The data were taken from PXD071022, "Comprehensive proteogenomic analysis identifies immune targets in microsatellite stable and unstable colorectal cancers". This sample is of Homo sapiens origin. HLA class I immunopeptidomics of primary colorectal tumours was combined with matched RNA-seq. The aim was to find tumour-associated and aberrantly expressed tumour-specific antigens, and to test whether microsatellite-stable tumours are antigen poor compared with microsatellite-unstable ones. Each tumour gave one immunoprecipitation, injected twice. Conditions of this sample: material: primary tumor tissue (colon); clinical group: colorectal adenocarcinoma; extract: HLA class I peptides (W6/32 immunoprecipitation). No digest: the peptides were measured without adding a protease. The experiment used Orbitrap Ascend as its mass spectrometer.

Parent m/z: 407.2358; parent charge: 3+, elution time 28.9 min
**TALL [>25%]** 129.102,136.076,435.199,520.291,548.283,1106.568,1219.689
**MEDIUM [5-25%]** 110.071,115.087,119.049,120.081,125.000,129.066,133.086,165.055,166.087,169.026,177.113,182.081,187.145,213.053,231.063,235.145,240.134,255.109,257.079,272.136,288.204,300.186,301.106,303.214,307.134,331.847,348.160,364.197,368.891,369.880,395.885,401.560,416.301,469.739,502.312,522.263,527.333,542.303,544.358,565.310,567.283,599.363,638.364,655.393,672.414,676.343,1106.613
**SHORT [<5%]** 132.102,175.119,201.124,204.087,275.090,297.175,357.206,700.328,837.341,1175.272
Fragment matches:
  132.102 y1 +L
  288.204 y2 +R
  416.301 y3 +K
  544.358 y4 +Q
  672.414 y5 +Q
  368.891 y8³⁺ +RYI
  272.136 b2 +DR
  435.199 b3 +Y
  548.283 b4 +I
  676.343 b5 +Q
  527.333 y4-NH3
  655.393 y5-NH3
  255.109 b2-NH3
  520.291 a4
  401.560 precursor-NH3³⁺
  1219.689 precursor
  136.076 imm Y
Candidates:
* DRYIQQKRL | high
Error: +1.9 ppm; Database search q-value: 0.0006; Species: Homo sapiens; Precursor neutral mass: 1218.686 Da